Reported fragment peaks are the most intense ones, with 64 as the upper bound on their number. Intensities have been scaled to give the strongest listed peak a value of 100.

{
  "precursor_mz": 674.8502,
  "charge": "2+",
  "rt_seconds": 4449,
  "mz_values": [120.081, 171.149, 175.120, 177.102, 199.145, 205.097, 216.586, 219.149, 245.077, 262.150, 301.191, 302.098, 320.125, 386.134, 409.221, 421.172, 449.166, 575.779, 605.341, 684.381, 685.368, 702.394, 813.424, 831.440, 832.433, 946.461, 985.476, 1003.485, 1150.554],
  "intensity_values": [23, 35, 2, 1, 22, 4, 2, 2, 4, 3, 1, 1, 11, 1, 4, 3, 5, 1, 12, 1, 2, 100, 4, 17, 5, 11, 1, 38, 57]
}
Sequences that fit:
1) VVFGDEPPVFSR	99%
Calculated monoisotopic mass: 1347.6823 Da
Mass error: +2.6 ppm
Matched intensity: 96%
Bonds covered: 9 of 11
Taxon: Homo sapiens
Precursor neutral mass: 1347.686 Da
Order not fixed by the main ion series: P8-V9
Peak assignments:
imm(F) 120.081
a2 171.149
y1 175.120
FG-CO internal 177.102
b2 199.145
FG internal 205.097
DE internal 245.077
y2 262.150
GDE internal 302.098
FGD internal 320.125
y3 409.221
FGDE internal 449.166
y10²⁺ 575.779
y5 605.341
y6-H2O 684.381
y6-NH3 685.368
y6 702.394
y7-H2O 813.424
y7 831.440
y8 946.461
y9-H2O 985.476
y9 1003.485
y10 1150.554

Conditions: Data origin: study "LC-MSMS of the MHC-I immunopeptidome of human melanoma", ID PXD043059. Derived from Homo sapiens. Recorded for this sample: extract: MHC class I immunoprecipitated peptides. Proteolytic digestion was not part of the sample preparation. Data acquired on orbitrap.